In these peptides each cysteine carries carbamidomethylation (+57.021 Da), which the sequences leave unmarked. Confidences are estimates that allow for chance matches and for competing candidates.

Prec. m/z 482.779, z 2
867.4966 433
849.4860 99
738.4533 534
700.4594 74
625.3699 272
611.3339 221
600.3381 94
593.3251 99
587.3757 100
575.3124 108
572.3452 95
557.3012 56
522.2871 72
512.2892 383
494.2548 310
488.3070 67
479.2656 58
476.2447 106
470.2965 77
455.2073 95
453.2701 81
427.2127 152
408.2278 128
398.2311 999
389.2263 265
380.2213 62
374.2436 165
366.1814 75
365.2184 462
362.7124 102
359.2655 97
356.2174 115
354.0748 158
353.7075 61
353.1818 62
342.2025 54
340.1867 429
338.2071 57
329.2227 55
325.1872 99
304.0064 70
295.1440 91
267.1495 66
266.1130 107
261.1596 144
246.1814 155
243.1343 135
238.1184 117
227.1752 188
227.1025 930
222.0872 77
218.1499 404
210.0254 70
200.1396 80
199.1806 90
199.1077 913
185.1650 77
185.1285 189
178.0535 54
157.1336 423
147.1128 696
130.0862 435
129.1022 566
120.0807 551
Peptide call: [Acetyl]-SIPLHSLR
Probability correct: 30%
Measured neutral mass: 963.543 Da
Interpreted peaks: y4 (512.2892), y5 (625.3699), b2 (243.1343), b3 (340.1867), b4 (453.2701)

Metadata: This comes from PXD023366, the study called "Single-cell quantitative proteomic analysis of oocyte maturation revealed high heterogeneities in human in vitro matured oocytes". Species of origin: Homo sapiens. Sample conditions: material: oocyte (single cell); time: metaphase II; treatment: in vitro maturation. The digest was prepared with trypsin. Acquired on Q Exactive HF with HCD.